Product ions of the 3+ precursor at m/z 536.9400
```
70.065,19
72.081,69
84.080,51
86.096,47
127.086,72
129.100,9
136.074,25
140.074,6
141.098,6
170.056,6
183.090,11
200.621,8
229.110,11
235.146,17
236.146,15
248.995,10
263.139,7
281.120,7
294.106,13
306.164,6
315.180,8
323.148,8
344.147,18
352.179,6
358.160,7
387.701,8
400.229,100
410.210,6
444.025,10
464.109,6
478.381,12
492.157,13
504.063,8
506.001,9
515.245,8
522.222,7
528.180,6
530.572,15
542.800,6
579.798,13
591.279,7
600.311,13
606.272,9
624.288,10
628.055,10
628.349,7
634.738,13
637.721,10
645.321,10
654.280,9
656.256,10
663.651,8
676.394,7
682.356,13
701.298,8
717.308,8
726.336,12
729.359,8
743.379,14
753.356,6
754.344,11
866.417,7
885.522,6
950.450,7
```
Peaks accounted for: y4 = 400.229, y4++ = 200.621, y6 +GK[Carbamyl] = 628.349, y7 +D = 743.379, y10++ +VEI = 542.800, y11++ +D = 600.311, b2 +VY = 263.139, b3 +F = 410.210, b6 +DVE = 753.356, b7 +I = 866.417, y6-NH3++ = 306.164, a2 = 235.146, int. DVE = 344.147, int. EID = 358.160, imm. P = 70.065, imm. V = 72.081, imm. L/I = 86.096, imm. Y = 136.074
Assignment: VYFDVEIDGK[Carbamyl]PAGR (highly likely)
Formula: C72H109N19O23 | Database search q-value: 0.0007 | Protein match: Peptidyl-prolyl cis-trans isomerase (L484_022005, W9RP45) | Location: 37-50 | Residues the ladder does not order: V1-Y2, V5-E6, G9-K10, P11-R14

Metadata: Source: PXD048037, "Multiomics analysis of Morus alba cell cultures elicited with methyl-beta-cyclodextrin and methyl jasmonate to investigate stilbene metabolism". Derived from Morus alba. Recorded for this sample: material: suspension culture cells; extract: total protein, phenol extraction, tryptic digest. The proteins were cleaved with trypsin. Spectra from 6550 iFunnel Q-TOF LC/MS, fragmentation method CID.